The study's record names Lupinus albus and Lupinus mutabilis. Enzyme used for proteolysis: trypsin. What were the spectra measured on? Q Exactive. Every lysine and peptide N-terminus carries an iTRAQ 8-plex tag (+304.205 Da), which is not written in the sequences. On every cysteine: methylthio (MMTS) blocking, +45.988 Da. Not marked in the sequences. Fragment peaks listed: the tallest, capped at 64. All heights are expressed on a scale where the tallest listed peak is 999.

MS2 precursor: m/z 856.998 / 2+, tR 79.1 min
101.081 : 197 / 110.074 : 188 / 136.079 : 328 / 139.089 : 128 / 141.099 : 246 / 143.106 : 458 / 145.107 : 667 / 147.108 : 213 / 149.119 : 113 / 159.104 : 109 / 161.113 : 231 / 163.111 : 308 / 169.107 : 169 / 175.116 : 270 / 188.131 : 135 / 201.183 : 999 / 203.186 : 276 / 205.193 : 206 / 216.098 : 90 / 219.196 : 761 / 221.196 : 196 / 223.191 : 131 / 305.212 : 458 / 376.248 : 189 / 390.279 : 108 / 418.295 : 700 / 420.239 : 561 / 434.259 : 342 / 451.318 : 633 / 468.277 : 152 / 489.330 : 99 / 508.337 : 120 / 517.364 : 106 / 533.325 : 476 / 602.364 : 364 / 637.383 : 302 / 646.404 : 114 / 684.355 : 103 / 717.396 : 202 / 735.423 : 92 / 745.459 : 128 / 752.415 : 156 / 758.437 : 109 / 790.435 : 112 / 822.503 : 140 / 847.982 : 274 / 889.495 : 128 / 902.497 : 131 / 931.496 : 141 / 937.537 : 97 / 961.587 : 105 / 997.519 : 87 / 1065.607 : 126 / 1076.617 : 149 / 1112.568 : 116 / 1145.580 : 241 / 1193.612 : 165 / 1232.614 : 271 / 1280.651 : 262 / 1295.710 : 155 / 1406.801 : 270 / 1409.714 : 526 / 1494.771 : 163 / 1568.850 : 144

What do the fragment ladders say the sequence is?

Given a precursor m/z of 856.998 and a charge of 2+, the neutral mass equals 1711.981 Da.

Reading the y ions from the C-terminus, with water plus a proton (19.018) as the start:
y1 451.318: +432.300 = K(+304.21)
y(n) 637.383: +186.065 = a gap (could be W, or A + D, or E + G, in either order)
y(n) 752.415: +115.032 = D
y(n) 1065.607: +313.192 = a gap (residues unknown)
y(n) 1295.710: +230.103 = a gap (could be E + T, or M + V, in either order)
Subtracting the last y ion from MH+: 417.28 = L/I with the terminal +304.21

b series, read from the N-terminus, beginning at a proton (1.007):
b1 418.295: +417.288 = L/I with the terminal +304.21
b(n) 735.423: +317.128 = a gap (could be M + W, in either order)
b(n) 961.587: +226.164 = maybe L/I + L/I
b(n) 1076.617: +115.030 = D
What remains between the final b ion and the whole peptide (MH+, less water)? 618.36 = a gap (could be K(+304.21) + W, in either order)

Given the precursor mass, the b ion at 735.423 and the y ion at 1065.607 break bonds that are 87.03 apart: S

Partial sequence: L(230.103 Da)S(226.164 Da)D(186.065 Da)K. I and L are not distinguished.

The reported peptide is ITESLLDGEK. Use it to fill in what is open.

TE weighs 230.090, for the gap of 230.103.
LL weighs 226.168, for the gap of 226.164.
GE weighs 186.064, for the gap of 186.065.
Peptide mass: 1711.982 Da (calculated).

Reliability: confident
What each peak is: y1 = 451.32 | y3 = 637.38 | y4 = 752.42 | y7 = 1065.61 | y9 = 1295.71 | b1 = 418.30 | b4 = 735.42 | b6 = 961.59 | b7 = 1076.62 | b4-H2O = 717.40 | prec-H2O(2+) = 847.98 | tag ion = 305.21